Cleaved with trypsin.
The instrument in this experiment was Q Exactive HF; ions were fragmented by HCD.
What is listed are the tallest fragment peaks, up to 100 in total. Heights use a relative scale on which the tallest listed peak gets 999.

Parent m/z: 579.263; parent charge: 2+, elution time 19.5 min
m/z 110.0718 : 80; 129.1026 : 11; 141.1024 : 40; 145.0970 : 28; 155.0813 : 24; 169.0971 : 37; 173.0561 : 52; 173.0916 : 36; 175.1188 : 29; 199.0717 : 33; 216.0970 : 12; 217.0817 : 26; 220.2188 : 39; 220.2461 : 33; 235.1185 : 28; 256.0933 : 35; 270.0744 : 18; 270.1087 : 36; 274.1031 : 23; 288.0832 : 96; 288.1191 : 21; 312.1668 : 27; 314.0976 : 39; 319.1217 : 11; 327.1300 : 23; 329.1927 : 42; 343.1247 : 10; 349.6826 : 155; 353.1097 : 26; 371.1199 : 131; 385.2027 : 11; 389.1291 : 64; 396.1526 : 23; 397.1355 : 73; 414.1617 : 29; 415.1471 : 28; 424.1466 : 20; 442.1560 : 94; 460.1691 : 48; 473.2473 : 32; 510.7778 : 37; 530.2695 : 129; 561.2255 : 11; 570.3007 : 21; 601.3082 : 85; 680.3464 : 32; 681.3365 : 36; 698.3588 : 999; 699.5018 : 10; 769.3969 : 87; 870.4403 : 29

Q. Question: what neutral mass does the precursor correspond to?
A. Applying (m/z − 1.00728) × 2 yields 1156.511 Da.

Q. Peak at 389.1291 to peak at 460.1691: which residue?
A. The spacing of 71.0400 matches alanine (A), whose residue mass is 71.0371.

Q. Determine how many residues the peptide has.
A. 13 residues in total.

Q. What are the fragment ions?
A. {"y1": 175.12, "y3": 329.19, "y5": 473.25, "y6": 530.27, "y7": 601.31, "y8": 698.36, "y8 2+": 349.68, "y9": 769.40, "y9 2+": 385.20, "y10": 870.44, "b2": 173.06, "b3": 288.08, "b4": 389.13, "b5": 460.17, "y3-NH3": 312.17, "y8-H2O": 680.35, "y8-NH3": 681.34, "b3-H2O": 270.07, "b4-H2O": 371.12, "b5-H2O": 442.16, "int AP-CO": 141.10, "int TA-CO": 145.10, "int PG": 155.08, "int AP": 169.10, "int TA": 173.09, "int DT-H2O": 199.07, "int DT": 217.08, "int GDT-H2O": 256.09, "int DTA-H2O": 270.11, "int GDT": 274.10, "int DTA": 288.12}

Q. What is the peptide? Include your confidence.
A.
* DGDTAPAGGSPGR (near certain)

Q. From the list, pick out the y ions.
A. y1, y3, y5, y6, y7, y8, y9 and y10.

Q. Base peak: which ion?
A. Ion y8 is the peak at m/z 698.3588: the last 8 residues (PAGGSPGR), charge 1+.